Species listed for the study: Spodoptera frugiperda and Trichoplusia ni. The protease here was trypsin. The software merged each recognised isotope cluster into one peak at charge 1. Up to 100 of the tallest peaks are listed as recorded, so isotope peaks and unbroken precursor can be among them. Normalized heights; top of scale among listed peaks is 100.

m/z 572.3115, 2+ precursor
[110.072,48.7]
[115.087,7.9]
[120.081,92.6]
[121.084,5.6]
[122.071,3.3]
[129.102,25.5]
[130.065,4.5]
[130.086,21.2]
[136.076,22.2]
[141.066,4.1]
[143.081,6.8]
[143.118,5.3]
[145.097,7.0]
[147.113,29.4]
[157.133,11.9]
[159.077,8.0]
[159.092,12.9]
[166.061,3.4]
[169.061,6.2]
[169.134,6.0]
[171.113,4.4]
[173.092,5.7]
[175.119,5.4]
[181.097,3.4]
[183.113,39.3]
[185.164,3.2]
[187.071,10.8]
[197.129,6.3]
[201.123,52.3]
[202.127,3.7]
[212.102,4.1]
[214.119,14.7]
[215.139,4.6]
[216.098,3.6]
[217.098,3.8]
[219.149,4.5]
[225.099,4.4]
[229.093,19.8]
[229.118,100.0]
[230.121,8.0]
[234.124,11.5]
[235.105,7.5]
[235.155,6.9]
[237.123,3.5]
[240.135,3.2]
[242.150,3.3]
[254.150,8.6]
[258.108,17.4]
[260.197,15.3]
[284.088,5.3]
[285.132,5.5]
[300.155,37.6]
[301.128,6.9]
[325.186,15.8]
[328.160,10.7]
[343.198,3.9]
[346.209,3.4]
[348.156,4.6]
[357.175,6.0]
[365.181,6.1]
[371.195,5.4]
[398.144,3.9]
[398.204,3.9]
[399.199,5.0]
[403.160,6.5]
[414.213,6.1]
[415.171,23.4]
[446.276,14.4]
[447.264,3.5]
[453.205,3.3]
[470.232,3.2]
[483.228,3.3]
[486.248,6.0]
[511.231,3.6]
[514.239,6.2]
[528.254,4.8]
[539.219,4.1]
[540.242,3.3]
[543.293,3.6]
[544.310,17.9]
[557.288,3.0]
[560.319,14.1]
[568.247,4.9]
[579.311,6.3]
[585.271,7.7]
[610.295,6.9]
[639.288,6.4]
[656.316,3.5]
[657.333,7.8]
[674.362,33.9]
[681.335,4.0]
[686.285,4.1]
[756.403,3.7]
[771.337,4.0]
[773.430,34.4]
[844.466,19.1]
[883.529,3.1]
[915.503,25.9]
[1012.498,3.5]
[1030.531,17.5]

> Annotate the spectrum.
147.113 -> y1 +K, 260.197 -> y2 +L, 446.276 -> y3 +W, 560.319 -> y4 +N, 674.362 -> y5 +N, 773.430 -> y6 +V, 844.466 -> y7 +A, 915.503 -> y8 +A, 1030.531 -> y9 +D, 229.118 -> b2 +LD, 300.155 -> b3 +A, 371.195 -> b4 +A, 129.102 -> y1-H2O, 130.086 -> y1-NH3, 543.293 -> y4-NH3, 657.333 -> y5-NH3, 756.403 -> y6-NH3, 201.123 -> a2, 343.198 -> a4, 242.150 -> internal AAV, 258.108 -> internal DAA, 328.160 -> internal VNN, 357.175 -> internal DAAV, 399.199 -> internal AVNN, 414.213 -> internal NWL, 415.171 -> internal NNW, 514.239 -> internal VNNW, 528.254 -> internal NNWL, 159.092 -> Imm-W, 202.127 -> a2 iso1, 230.121 -> b2 iso1

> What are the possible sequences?
LDAAVNNWLK (confidence 99%)

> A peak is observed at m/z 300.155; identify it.
m/z 300.155 = b3; the first 3 residues (LDA), charge 1+.